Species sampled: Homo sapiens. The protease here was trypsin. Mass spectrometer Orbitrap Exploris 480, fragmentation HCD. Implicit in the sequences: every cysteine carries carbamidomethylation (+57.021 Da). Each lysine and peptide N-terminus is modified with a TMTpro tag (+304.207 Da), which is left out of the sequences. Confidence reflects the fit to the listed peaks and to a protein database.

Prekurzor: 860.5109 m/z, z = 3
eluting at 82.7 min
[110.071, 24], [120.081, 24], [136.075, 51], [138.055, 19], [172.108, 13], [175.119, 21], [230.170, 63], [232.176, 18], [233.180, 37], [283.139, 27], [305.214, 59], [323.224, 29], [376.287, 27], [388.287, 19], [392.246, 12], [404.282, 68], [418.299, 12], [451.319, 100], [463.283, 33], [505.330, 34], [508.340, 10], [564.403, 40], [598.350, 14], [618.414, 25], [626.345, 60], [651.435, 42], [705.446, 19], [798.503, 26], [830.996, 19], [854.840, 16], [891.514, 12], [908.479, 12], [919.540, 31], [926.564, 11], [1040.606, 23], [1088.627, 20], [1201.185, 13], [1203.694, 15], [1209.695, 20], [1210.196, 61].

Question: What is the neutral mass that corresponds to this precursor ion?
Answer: Result 2578.511 Da; calc: (m/z − 1.00728) × 3.

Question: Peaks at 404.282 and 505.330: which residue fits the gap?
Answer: It works out to 101.048, which fits threonine (T) (residue mass 101.048).

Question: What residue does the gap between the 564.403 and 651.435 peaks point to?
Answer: Taking the difference yields 87.032, in agreement with serine (S), residue mass 87.032.

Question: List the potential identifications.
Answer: VTISVDTSKNQFSLK - very high, 99%

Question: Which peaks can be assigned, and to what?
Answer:
m/z 451.319: y1
m/z 564.403: y2
m/z 651.435: y3
m/z 798.503: y4
m/z 926.564: y5
m/z 1040.606: y6
m/z 830.996: y9²⁺
m/z 1088.627: y14²⁺
m/z 404.282: b1
m/z 505.330: b2
m/z 618.414: b3
m/z 705.446: b4
m/z 919.540: b6
m/z 891.514: b11²⁺
m/z 376.287: a1
m/z 854.840: prec-NH3³⁺
m/z 120.081: immonium F
m/z 305.214: cleaved tag